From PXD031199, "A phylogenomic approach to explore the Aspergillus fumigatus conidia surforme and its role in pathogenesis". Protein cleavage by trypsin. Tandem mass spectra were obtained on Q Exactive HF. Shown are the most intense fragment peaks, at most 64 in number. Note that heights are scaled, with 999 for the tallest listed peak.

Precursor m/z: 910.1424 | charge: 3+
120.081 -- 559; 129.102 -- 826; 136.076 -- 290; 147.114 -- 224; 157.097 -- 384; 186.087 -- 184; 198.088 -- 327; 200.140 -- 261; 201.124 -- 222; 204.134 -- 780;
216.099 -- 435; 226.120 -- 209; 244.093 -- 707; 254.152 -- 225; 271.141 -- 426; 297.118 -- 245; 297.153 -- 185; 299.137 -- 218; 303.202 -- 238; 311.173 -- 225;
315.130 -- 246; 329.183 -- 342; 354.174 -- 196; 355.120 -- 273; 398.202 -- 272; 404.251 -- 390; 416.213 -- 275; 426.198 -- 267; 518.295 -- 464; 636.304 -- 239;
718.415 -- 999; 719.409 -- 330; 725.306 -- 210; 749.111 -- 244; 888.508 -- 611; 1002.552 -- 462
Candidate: GVNEAGDVSITNTGLANLNGISLNTVGK
Assignment confidence: 0.90
Modified residues: none
Chemical formula: C114H194N34O43
Theoretical neutral mass: 2727.4039 Da
Matched intensity: 71%
Protein: GPI-anchored cell wall organization protein Ecm33 (NFIA_109420, A1CXU6)
Residues: 133-160
Precursor neutral mass: 2727.405 Da
Residues whose order the peaks leave open: G1-V2, E4-L18, G20-I21, S22-L23
Assigned peaks: [(129.102, "a2"), (147.114, "y1"), (157.097, "b2"), (186.087, "int. AN"), (198.088, "int. TN-H2O"), (201.124, "int. SI"), (204.134, "y2"), (216.099, "int. TN"), (244.093, "int. NE"), (271.141, "b3"), (297.118, "int. NEA-H2O"), (303.202, "y3"), (311.173, "int. ITN-H2O"), (315.130, "int. NEA"), (329.183, "int. ITN"), (404.251, "y4"), (416.213, "int. SITN"), (518.295, "y5"), (718.415, "y7"), (725.306, "b8-NH3"), (888.508, "y9"), (1002.552, "y10")]